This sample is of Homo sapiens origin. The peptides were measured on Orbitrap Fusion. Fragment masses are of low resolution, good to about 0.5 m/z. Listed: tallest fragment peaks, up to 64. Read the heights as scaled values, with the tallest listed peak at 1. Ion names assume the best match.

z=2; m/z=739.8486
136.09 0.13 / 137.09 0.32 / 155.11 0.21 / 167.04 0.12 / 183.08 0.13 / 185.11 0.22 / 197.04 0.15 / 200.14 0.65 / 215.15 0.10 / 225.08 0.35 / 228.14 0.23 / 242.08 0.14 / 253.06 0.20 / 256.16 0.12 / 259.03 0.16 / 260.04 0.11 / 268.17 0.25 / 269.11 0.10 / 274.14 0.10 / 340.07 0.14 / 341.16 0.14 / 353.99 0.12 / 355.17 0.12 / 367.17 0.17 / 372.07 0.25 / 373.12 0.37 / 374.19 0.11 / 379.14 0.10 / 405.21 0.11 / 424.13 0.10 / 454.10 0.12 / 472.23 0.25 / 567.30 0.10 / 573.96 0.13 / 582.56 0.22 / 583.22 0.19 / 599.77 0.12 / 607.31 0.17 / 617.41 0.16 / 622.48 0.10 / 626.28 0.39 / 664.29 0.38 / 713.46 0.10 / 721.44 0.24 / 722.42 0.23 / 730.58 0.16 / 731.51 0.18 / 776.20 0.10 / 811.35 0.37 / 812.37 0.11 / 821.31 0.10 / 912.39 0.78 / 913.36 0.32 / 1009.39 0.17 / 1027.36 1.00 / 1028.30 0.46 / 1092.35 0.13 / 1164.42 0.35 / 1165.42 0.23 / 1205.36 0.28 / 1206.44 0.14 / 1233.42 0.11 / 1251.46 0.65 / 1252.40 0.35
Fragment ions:
136.09,imm. Y
167.04,y1-18
185.11,y1
200.14,a2
225.08,y2-17
228.14,b2
242.08,y2
405.21,y3
424.13,a4
567.30,b5
607.31,y5
626.28,y11^2
664.29,y6
811.35,y7
812.37,y7+i
912.39,y8
913.36,y8+i
1009.39,y9-18
1027.36,y9
1028.30,y9+i
1164.42,y10
1165.42,y10+i
1251.46,y11
1252.40,y11+i
Best match: NISHDTFGTTYGR(+10.01)
Match confidence: 99%
Molecular formula: C57[13C]6H93N15[15N]4O22
Mass error: +0.1 ppm
Matched intensity: 55%
From protein: Ribosome production factor 2 homolog (RPF2, Q9H7B2)
Residues: 253-265
Species: Homo sapiens
Measured neutral mass: 1477.683 Da
Order taken from the database: N1-I2